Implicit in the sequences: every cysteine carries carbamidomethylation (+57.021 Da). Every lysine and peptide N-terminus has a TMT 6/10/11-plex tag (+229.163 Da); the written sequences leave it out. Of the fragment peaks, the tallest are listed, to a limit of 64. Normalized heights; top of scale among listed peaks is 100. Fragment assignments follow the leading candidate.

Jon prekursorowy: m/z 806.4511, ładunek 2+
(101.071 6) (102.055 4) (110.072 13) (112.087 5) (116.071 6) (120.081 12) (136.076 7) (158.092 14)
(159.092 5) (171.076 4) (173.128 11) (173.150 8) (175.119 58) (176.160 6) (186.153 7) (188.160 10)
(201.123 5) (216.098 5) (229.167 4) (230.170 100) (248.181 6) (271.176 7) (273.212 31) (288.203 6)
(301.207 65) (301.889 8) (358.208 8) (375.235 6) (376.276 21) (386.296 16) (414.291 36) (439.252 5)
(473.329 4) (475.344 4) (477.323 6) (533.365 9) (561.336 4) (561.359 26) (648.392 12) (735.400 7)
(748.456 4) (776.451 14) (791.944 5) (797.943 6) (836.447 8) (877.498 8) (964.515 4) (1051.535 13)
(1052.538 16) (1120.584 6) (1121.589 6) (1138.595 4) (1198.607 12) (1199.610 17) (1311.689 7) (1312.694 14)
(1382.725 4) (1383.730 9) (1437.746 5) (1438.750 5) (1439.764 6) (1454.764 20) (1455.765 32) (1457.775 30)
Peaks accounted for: 175.119 = y1+, 288.203 = y2+, 375.235 = y3+, 561.336 = y5+, 735.400 = y7+, 836.447 = y8+, 1051.535 = y10+, 1198.607 = y11+, 1311.689 = y12+, 301.207 = b1+, 414.291 = b2+, 561.359 = b3+, 648.392 = b4+, 776.451 = b5+, 877.498 = b6+, 1138.595 = b9+, 158.092 = y1-NH3+, 271.176 = y2-NH3+, 358.208 = y3-NH3+, 1120.584 = b9-H2O+, 273.212 = a1+, 386.296 = a2+, 533.365 = a3+, 748.456 = a5+, 797.943 = prec-NH3++, 173.128 = int SL-CO, 201.123 = int SL, 216.098 = int SQ, 101.071 = immonium Q, 112.087 = immonium R-NH3, 120.081 = immonium F, 230.170 = intact tag, 1052.538 = y10+ isotope, 1121.589 = b9-H2O+ isotope, 1199.610 = y11+ isotope
Possible peptides:
1. ALFSQTSSSVSLR | 99%
Calculated monoisotopic mass: 1610.8831 Da
Explained intensity: 68%
Measured neutral mass: 1610.888 Da

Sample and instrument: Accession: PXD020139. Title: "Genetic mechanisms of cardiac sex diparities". The sample derives from Mus musculus. Sample conditions: material: heart; mixed conditions: sexes and strains or genotypes in one TMT set; fraction: 3. Digestion of the proteins employed trypsin. Fragmentation was carried out by HCD, with Q Exactive HF as the instrument.